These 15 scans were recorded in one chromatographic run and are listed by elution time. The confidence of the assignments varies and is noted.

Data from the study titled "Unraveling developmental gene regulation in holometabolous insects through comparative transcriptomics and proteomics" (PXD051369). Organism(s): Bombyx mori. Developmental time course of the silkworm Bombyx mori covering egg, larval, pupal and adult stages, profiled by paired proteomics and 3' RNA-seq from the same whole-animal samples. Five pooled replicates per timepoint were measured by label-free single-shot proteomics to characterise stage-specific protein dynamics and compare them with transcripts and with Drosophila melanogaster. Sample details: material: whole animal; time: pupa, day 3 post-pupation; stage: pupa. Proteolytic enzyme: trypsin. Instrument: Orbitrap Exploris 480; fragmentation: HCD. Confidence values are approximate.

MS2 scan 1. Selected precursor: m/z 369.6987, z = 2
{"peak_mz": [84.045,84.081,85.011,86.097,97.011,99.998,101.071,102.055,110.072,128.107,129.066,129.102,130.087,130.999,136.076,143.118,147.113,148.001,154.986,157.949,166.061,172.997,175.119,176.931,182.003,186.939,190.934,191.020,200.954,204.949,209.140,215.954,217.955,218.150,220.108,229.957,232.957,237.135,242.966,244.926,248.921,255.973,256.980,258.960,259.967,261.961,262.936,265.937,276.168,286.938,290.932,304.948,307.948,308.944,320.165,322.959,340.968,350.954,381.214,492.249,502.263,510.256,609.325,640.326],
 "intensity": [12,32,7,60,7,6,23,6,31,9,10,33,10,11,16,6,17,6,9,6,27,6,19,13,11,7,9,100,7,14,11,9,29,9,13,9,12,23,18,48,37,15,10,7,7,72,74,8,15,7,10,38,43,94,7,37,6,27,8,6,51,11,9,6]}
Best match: GAVEYAK via the M+1 peak - 0.85
Backbone bonds with an ion: 5 of 6
From protein: Aldehyde dehydrogenase domain-containing protein (101740694, A0A8R2APB6)
Precursor neutral mass: 737.383 Da (M+1 peak)
Fragment ions: imm. E-H2O (84.05), imm. K-NH3 (84.08), a2 (101.07), imm. E (102.06), b2 (129.07), y1-H2O (129.10), y1-NH3 (130.09), imm. Y (136.08), y1 (147.11), y2 (218.15), y3 (381.21), y4-H2O (492.25), y4 (510.26), y5 (609.33)

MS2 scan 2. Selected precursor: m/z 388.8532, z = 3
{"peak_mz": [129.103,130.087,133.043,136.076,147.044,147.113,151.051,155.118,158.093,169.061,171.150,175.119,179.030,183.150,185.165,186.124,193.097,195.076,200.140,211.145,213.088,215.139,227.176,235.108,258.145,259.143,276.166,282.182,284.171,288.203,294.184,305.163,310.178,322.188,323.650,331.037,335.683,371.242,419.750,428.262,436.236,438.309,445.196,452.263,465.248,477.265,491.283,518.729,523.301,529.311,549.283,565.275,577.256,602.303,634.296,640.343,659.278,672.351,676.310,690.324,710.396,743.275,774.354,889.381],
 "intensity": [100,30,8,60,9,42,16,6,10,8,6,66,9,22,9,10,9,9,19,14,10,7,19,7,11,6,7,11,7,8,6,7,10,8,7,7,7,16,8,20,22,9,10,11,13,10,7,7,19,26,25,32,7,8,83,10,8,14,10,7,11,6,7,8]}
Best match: KFDGDHGNFK - 0.90
Mass error: +1.5 ppm
Backbone bonds with an ion: 7 of 9
From protein: Juvenile hormone binding protein (brP2095, Q402D4)
Precursor neutral mass: 1163.538 Da
Specificity: one end was not made by the enzyme
Fragment ions: y1-H2O (129.10), y1-NH3 (130.09), y1 (147.11), b2-NH3 (259.14), y2 (294.18), y8(2+) (445.20), y4 (465.25), y9(2+) (518.73), y5 (602.30), y7 (774.35), y8 (889.38)

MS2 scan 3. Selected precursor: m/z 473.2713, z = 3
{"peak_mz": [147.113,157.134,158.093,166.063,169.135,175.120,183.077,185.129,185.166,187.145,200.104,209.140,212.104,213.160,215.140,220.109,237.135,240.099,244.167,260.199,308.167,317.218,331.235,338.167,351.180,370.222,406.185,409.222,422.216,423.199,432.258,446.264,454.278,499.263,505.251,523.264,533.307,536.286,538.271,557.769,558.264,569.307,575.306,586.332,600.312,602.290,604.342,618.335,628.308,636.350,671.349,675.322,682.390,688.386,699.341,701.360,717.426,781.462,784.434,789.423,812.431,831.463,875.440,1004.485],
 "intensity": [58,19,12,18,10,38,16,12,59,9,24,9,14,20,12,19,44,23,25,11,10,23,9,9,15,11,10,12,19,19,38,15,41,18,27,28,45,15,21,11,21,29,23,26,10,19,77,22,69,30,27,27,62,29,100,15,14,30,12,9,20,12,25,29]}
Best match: VHNATLVLDHGIK via the M+1 peak - 0.99
Backbone bonds with an ion: 11 of 12
From protein: Glycine cleavage system P protein (A0A8R2DPA1)
Precursor neutral mass: 1416.792 Da (M+1 peak)
Fragment ions: y1 (147.11), a2 (209.14), b2 (237.14), y2 (260.20), y3 (317.22), b3 (351.18), b4 (422.22), internal-LDHG (423.20), y4 (454.28), b5-H2O (505.25), b5 (523.26), y5 (569.31), b6-H2O (618.34), b6 (636.35), y6 (682.39), y7 (781.46)

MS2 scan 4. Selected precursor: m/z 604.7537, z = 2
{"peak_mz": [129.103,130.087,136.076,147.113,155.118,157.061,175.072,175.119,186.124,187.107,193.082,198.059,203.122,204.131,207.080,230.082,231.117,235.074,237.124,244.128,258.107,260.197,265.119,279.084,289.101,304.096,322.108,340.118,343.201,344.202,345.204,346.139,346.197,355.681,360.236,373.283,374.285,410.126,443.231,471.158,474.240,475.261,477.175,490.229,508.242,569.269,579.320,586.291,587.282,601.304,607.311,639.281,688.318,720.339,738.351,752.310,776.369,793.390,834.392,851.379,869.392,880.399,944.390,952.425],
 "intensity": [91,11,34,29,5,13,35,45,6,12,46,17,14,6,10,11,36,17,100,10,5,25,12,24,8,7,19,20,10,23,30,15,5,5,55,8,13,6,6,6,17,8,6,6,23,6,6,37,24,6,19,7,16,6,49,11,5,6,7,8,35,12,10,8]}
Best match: TYKDVMMM(ox)SS - 0.99
Mass error: +0.4 ppm
Backbone bonds with an ion: 6 of 9
Precursor neutral mass: 1207.493 Da
Specificity: one end was not made by the enzyme
Fragment ions: imm. Y (136.08), y2-H2O (175.07), y2 (193.08), a2 (237.12), b2 (265.12), y3-H2O (322.11), y3 (340.12), internal-KDV (343.20), internal-MMM(ox) (410.13), y4 (471.16), internal-KDVM (474.24), b4-H2O (490.23), b4 (508.24), b5 (607.31), b6-H2O (720.34), b6 (738.35), b7-H2O (851.38), b7 (869.39), y8 (944.39), b8-CH4SO (952.43)

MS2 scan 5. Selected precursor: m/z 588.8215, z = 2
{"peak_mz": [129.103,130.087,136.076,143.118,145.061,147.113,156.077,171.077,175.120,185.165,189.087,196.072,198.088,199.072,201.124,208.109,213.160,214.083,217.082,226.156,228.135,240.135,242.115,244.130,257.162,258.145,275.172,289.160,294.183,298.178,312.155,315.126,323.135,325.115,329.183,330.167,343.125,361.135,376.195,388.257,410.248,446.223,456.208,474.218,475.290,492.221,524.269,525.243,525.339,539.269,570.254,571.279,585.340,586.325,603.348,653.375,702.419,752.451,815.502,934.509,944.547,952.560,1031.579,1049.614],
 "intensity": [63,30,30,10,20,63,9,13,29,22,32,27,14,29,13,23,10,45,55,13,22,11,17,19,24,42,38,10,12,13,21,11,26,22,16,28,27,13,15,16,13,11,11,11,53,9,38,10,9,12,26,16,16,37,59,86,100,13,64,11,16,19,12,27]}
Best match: GSSELVQSIQK via the M+1 peak - 0.99
Backbone bonds with an ion: 9 of 10
Precursor neutral mass: 1175.628 Da (M+1 peak)
Fragment ions: y1-H2O (129.10), y1-NH3 (130.09), b2 (145.06), y1 (147.11), internal-LV-CO (185.17), internal-SE-CO (189.09), internal-SE-H2O (199.07), internal-SI (201.12), internal-LV (213.16), b3-H2O (214.08), internal-SE (217.08), internal-VQ (228.14), y2-H2O (257.16), y2-NH3 (258.15), y2 (275.17), internal-SEL-H2O (312.16), internal-QSI (329.18), internal-SEL (330.17), b4-H2O (343.13), b4 (361.14), y3 (388.26), a5 (446.22), b5-H2O (456.21), b5 (474.22), y4 (475.29), y5-H2O (585.34), y5-NH3 (586.33), y5 (603.35), y6 (702.42), y7 (815.50), y8 (944.55), y9 (1031.58)

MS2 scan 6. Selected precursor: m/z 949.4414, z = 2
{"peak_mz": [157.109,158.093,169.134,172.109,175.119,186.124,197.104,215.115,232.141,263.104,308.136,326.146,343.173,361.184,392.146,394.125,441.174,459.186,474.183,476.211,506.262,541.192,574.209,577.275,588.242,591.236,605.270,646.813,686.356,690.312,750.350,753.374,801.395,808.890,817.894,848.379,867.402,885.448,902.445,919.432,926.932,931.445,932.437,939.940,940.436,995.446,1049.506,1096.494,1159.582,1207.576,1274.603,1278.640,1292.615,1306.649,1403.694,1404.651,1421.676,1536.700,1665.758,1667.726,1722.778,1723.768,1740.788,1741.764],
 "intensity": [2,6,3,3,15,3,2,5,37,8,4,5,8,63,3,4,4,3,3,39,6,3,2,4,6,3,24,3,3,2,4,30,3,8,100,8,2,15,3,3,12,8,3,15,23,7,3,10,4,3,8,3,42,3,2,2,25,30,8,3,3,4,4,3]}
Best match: FDEGRPVTFGTVDDEGR via the M+1 peak - 0.99
Backbone bonds with an ion: 12 of 16
Precursor neutral mass: 1896.868 Da (M+1 peak)
Fragment ions: y1-H2O (157.11), y1-NH3 (158.09), y1 (175.12), y2-NH3 (215.12), y2 (232.14), b2 (263.10), y3-H2O (343.17), y3 (361.18), b3 (392.15), y4-NH3 (459.19), y4 (476.21), y5-NH3 (574.21), a5 (577.28), b5-NH3 (588.24), y5 (591.24), b5 (605.27), y12(2+) (646.81), y6 (690.31), y14(2+) (753.37), b7 (801.40), y15-H2O(2+) (808.89), y15(2+) (817.89), y8 (848.38), b8 (902.45), parent-H2O(2+) (939.94), parent-NH3(2+) (940.44), y9 (995.45), b9 (1049.51), y10 (1096.49), b11 (1207.58), y12-H2O (1274.60), y12 (1292.62), b12 (1306.65), b13-NH3 (1404.65), b13 (1421.68), b14 (1536.70), b15 (1665.76), b16 (1722.78), b16 iso1 (1723.77)

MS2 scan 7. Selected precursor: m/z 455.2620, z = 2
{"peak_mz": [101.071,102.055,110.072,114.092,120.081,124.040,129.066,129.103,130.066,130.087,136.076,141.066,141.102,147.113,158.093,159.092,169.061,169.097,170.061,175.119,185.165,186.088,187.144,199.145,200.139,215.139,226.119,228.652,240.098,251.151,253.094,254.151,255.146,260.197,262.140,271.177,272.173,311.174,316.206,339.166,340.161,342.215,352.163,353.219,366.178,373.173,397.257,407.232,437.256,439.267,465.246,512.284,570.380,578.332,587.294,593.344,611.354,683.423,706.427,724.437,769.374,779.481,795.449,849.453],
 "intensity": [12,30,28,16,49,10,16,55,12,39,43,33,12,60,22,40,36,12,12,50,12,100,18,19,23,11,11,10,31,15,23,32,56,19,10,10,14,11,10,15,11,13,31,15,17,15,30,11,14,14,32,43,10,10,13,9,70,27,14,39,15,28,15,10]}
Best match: ANIVDHLK - 0.99
Mass error: +1.6 ppm
Backbone bonds with an ion: 6 of 7
Precursor neutral mass: 908.509 Da
Specificity: one end was not made by the enzyme
Fragment ions: imm. H (110.07), y1-H2O (129.10), y1-NH3 (130.09), y1 (147.11), a2 (158.09), b2-NH3 (169.06), b2 (186.09), y2 (260.20), a3 (271.18), internal-VDH (352.16), internal-DHL (366.18), y3 (397.26), internal-IVDH (465.25), y4 (512.28), y5-H2O (593.34), y5 (611.35), y6-H2O (706.43), y6 (724.44)

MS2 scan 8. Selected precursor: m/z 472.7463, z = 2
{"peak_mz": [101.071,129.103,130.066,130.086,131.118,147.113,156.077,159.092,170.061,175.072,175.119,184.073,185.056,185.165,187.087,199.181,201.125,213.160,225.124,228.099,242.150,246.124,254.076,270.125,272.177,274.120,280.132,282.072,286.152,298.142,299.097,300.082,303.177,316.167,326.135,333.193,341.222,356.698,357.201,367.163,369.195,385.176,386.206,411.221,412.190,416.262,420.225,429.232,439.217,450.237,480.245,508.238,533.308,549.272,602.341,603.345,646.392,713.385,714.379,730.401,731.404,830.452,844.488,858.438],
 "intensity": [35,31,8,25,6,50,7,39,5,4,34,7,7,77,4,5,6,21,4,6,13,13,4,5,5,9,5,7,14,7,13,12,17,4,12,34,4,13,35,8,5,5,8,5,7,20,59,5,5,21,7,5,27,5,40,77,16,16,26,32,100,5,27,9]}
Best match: NSD(-h2o)LISWK - 0.75; else NS(-h2o)DLISWK - 0.15
Localization is not certain.
Precursor neutral mass: 943.478 Da
Fragment ions for the leading candidate: y1-H2O (129.10), y1-NH3 (130.09), y1 (147.11), imm. W (159.09), b2-H2O (184.07), b2-NH3 (185.06), internal-SD(-h2o)L-H2O (280.13), b3-NH3 (282.07), internal-SD(-h2o)L (298.14), b3 (299.10), y2-NH3 (316.17), y2 (333.19), b4 (412.19), y3 (420.23), b5-NH3 (508.24), y4 (533.31), y5 (646.39), y7 (830.45)

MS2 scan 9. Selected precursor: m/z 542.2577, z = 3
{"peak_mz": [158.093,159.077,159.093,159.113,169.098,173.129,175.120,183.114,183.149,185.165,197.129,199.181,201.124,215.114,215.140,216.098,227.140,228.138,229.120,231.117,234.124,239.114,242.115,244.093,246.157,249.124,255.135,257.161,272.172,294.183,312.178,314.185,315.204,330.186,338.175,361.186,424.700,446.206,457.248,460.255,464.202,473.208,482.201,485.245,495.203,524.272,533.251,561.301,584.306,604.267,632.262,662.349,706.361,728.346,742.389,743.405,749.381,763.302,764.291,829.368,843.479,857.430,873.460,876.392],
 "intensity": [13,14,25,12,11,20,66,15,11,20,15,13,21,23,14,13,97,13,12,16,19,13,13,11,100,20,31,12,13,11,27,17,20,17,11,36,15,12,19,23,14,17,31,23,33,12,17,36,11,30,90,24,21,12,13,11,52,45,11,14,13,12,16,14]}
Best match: C(pyrocam)TLHHMLSTTVDAR - 0.70
Precursor neutral mass: 1623.751 Da
Fragment ions: y1-NH3 (158.09), y1 (175.12), y2 (246.16), y3 (361.19), y4 (460.26), b8-H2O(2+) (473.21), b4 (495.20), y5 (561.30), a5 (604.27), b5 (632.26), y6 (662.35), y7 (749.38), b6 (763.30), b7 (876.39)

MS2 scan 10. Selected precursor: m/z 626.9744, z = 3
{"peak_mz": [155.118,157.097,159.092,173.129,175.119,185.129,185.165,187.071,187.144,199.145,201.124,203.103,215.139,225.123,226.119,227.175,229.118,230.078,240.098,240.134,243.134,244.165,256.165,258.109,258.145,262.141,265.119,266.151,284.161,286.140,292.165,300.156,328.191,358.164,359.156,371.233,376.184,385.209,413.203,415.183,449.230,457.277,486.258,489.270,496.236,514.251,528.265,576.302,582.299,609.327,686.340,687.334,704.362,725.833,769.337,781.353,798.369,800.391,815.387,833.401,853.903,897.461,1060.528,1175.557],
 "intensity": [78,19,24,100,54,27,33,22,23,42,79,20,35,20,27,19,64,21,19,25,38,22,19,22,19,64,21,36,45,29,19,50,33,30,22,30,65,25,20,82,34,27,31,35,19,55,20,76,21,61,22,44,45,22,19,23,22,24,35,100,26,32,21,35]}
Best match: (ac)-LQEYKDNIEQSLNDK - 0.90
Mass error: +0.4 ppm
Backbone bonds with an ion: 10 of 14
From protein: Receptor expression-enhancing protein (693111, A0A8R2GDG7)
Precursor neutral mass: 1877.901 Da
Fragment ions: a2 (256.17), y2 (262.14), b2-H2O (266.15), b2 (284.16), y3-NH3 (359.16), y3 (376.18), a3 (385.21), b3 (413.20), y4 (489.27), y5 (576.30), b5-NH3 (687.33), b5 (704.36), b13-H2O(2+) (800.39), y7-H2O (815.39), y7 (833.40), y14-NH3(2+) (853.90), y9 (1060.53), b9 (1175.56)

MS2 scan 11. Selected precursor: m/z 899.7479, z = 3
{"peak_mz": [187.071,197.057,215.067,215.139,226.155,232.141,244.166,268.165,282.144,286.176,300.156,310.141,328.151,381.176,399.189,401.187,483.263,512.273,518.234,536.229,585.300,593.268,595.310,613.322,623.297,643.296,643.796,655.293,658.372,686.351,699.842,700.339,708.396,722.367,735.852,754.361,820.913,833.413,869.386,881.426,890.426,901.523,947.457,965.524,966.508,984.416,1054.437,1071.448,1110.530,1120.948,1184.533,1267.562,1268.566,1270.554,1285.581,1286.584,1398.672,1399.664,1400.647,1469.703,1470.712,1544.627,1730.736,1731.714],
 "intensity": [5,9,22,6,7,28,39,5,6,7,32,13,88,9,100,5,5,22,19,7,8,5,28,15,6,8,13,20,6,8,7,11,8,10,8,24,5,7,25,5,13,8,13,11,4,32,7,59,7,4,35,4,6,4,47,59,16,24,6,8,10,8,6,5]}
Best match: RDELATFNYC(cam)GC(cam)GWPQHM(ox)LVPK via the M+2 peak - 0.85
Backbone bonds with an ion: 9 of 21
Precursor neutral mass: 2696.222 Da (M+2 peak)
Fragment ions: y2-H2O (226.16), y2 (244.17), y8(2+) (483.26), b5 (585.30), b11-H2O(2+) (655.29), b6 (686.35), b7 (833.41), y8-CH4SO (901.52), b8 (947.46), y8 (965.52), b9 (1110.53), b10 (1270.55), b13 (1544.63), b14 (1730.74)

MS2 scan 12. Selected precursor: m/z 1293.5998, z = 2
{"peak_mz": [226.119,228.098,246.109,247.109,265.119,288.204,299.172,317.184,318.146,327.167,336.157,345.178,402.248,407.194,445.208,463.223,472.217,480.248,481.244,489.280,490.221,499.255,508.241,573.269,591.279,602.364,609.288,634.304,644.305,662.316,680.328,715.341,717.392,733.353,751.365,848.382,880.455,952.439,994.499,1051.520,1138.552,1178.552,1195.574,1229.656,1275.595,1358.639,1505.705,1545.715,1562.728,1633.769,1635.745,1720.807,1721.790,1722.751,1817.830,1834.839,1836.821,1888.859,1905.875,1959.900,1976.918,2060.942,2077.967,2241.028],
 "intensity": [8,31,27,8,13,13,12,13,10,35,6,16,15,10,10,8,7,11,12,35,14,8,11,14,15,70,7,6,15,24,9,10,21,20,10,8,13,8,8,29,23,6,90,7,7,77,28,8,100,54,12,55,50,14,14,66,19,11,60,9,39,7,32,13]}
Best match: TGSVYTAANSAGFYGSGNYDLSNLR via the M+1 peak - 0.99
Backbone bonds with an ion: 21 of 24
From protein: Uncharacterized protein (A0A8R2M5H8)
Precursor neutral mass: 2585.185 Da (M+1 peak)
Fragment ions: b3-H2O (228.10), b3 (246.11), internal-YT-H2O (247.11), internal-YT (265.12), y2 (288.20), a4 (317.18), internal-YTA-H2O (318.15), b4-H2O (327.17), internal-YTA (336.16), b4 (345.18), y3 (402.25), internal-GSVY (407.19), a5 (480.25), y4 (489.28), b5 (508.24), b6-H2O (591.28), y5 (602.36), b6 (609.29), b7-H2O (662.32), b7 (680.33), y6 (717.39), b8-H2O (733.35), b8 (751.37), b9-NH3 (848.38), y7 (880.46), b10 (952.44), y8 (994.50), y9 (1051.52), y10 (1138.55), y11-NH3 (1178.55), y11 (1195.57), y12 (1358.64), y13 (1505.71), y14-NH3 (1545.72), y14 (1562.73), y15 (1633.77), y16 (1720.81), y17-NH3 (1817.83), y17 (1834.84), y18-NH3 (1888.86), y18 (1905.88), y19-NH3 (1959.90), y19 (1976.92), y20-NH3 (2060.94), y20 (2077.97), y21 (2241.03)

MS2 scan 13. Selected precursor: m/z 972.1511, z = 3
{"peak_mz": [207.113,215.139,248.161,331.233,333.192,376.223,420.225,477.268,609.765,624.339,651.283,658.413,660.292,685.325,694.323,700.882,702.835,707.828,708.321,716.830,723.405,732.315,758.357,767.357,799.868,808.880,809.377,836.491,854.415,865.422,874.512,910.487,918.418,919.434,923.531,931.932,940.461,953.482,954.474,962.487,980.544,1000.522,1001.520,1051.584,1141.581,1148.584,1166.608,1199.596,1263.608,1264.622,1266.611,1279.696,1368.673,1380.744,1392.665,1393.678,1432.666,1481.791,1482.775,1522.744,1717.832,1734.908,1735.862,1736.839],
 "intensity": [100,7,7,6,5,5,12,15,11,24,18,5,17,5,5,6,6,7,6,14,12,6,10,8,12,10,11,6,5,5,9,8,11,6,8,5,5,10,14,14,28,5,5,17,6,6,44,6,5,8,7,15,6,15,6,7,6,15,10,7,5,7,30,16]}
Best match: KDGM(ox)HFSVGQDTLTTIDAGSLVFTQTK via the M+1 peak - 0.90; else KDGMH(ox)FSVGQDTLTTIDAGSLVFTQTK via the M+1 peak - 0.05
Localization is not certain.
Backbone bonds with an ion: 17 of 26
From protein: Hemolin (C4PAW6)
Precursor neutral mass: 2913.431 Da (M+1 peak)
Fragment ions for the leading candidate: internal-TL (215.14), y2 (248.16), y3 (376.22), y4 (477.27), b11(2+) (609.77), y5 (624.34), b12-H2O(2+) (651.28), b12(2+) (660.29), b13-H2O(2+) (707.83), b13-NH3(2+) (708.32), b13(2+) (716.83), y6 (723.41), b6 (732.32), b14-H2O(2+) (758.36), b14(2+) (767.36), b15-H2O(2+) (808.88), b15-NH3(2+) (809.38), y7 (836.49), b8-CH4SO (854.42), b16-H2O(2+) (865.42), b8 (918.42), y8 (923.53), b17(2+) (931.93), y9 (980.54), y10 (1051.58), y11 (1166.61), y12 (1279.70), y13 (1380.74), b13 (1432.67), y14 (1481.79)

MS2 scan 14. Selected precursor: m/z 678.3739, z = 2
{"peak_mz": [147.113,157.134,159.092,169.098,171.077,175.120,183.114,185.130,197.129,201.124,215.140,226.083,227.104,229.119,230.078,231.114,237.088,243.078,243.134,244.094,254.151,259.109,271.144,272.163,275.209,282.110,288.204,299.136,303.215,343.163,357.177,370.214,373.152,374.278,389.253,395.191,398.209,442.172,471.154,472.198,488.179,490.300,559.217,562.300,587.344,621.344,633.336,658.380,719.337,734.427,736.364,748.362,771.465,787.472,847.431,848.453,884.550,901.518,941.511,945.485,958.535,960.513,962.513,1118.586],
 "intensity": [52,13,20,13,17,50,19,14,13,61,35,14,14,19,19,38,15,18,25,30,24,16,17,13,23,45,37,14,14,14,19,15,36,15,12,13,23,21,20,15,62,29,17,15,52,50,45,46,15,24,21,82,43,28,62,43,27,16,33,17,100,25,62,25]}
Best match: N(deam)INELIAPELTK - 0.98
Mass error: -0.8 ppm
Backbone bonds with an ion: 7 of 11
Precursor neutral mass: 1354.733 Da
Fragment ions: y1 (147.11), a2 (201.12), b2 (229.12), b3 (343.16), internal-INE (357.18), y5 (587.34), y6 (658.38), y7 (771.47), b8-H2O (848.45), y8 (884.55)

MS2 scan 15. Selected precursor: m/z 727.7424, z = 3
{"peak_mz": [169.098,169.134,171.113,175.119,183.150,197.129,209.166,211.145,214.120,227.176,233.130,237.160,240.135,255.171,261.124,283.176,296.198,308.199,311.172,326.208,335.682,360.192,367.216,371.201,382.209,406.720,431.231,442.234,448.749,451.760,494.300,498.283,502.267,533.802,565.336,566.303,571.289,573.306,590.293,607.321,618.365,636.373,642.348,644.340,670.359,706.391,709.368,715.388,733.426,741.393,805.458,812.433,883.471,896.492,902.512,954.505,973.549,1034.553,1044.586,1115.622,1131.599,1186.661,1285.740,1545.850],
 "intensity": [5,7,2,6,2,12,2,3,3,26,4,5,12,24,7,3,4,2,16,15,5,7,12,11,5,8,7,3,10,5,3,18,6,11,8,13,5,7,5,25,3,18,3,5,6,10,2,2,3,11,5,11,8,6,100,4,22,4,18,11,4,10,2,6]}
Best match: (ac)-LVAPAAAPYVAAAAPVVPTYAR - 0.80
Precursor neutral mass: 2180.205 Da
Fragment ions: internal-AP (169.10), internal-PV-CO (169.13), internal-VA (171.11), y1 (175.12), internal-PV (197.13), internal-AAA (214.12), a2 (227.18), internal-PY-CO (233.13), b2-H2O (237.16), internal-APA (240.14), b2 (255.17), internal-PY (261.12), internal-PVV (296.20), b3-H2O (308.20), internal-APAA (311.17), b3 (326.21), internal-PYV (360.19), internal-APYV (431.23), y8(2+) (451.76), b5 (494.30), internal-PYVAA (502.27), b6 (565.34), internal-PAAAPY (571.29), internal-PYVAAA (573.31), y5-NH3 (590.29), y5 (607.32), b7-H2O (618.37), b7 (636.37), y6 (706.39), b8 (733.43), y7 (805.46), b9 (896.49), y8 (902.51), y9 (973.55), y10 (1044.59), y11 (1115.62), y12 (1186.66), y13 (1285.74), y15 (1545.85)